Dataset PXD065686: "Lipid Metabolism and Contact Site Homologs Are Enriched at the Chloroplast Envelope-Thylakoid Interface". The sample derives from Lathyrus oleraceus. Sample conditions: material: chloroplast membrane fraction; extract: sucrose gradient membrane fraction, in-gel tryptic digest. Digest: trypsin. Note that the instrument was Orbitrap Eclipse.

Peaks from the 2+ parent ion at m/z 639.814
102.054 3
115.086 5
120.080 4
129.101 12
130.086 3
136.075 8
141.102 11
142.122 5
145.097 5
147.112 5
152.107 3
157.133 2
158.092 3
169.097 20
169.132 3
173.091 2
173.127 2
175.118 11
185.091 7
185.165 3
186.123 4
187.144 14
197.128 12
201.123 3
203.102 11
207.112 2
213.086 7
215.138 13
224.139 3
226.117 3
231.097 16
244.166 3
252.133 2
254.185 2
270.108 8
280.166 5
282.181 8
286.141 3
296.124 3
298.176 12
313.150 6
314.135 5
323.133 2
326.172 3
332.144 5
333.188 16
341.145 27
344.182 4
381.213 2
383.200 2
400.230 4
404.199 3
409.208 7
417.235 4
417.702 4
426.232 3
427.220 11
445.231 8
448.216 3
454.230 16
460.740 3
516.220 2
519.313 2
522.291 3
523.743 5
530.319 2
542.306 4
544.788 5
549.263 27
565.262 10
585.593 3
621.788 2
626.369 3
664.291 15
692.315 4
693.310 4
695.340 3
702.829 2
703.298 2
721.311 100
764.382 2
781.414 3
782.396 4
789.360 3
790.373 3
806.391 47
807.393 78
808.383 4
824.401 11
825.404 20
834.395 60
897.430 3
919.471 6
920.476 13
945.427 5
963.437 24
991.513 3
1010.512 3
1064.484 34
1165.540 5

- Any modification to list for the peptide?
  No, none to report.

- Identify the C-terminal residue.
  R, that is, arginine.

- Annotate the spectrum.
  721.311,y7
834.395,y8
1064.484,y10
549.263,y5
963.437,y9
333.188,y3
231.097,internal TE
664.291,y6
187.144,a2
215.138,b2
298.176,b3-H2O
197.128,b2-H2O
203.102,internal TT
427.220,b4-H2O
175.118,y1
445.231,b4
213.086,internal TE-H2O
185.091,internal TT-H2O
945.427,y9-H2O
523.743,y10-H2O 2+
314.135,internal TTE-H2O
332.144,internal TTE
1165.540,y11
417.235,a4
344.182,internal TEI
417.702,y8 2+
448.216,y4
158.092,y1-NH3
102.054,immonium E
286.141,internal IGD
326.172,internal TEI-H2O
703.298,y7-H2O

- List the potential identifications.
  LTTEIGDTDSAR, firm, 99%